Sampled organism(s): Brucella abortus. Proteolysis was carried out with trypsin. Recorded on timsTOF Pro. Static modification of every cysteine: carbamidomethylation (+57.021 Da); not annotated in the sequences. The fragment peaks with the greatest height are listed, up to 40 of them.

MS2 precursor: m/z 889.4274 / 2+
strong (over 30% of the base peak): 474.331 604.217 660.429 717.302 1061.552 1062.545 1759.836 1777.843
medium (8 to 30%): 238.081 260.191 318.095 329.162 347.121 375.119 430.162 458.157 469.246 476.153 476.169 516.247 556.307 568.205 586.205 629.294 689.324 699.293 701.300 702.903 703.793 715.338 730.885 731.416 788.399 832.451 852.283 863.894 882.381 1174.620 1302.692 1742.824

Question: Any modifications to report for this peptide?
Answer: Yes, the peptide carries deamidation on N3.

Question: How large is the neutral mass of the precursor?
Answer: Result 1776.840 Da; calc: (m/z − 1.00728) × 2.

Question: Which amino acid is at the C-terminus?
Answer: K = lysine.

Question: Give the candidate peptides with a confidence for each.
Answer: DSN(deam)GTQLNDGDSVTLIK
Reliability: 98%

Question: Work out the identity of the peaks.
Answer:
474.331 y4
660.429 y6
1061.552 y10
1174.620 y11
1302.692 y12
730.885 y14++
788.399 y15++
318.095 b3
375.119 b4
476.169 b5
604.217 b6
717.302 b7
458.157 b5-H2O
586.205 b6-H2O
699.293 b7-H2O
347.121 a4
1777.843 precursor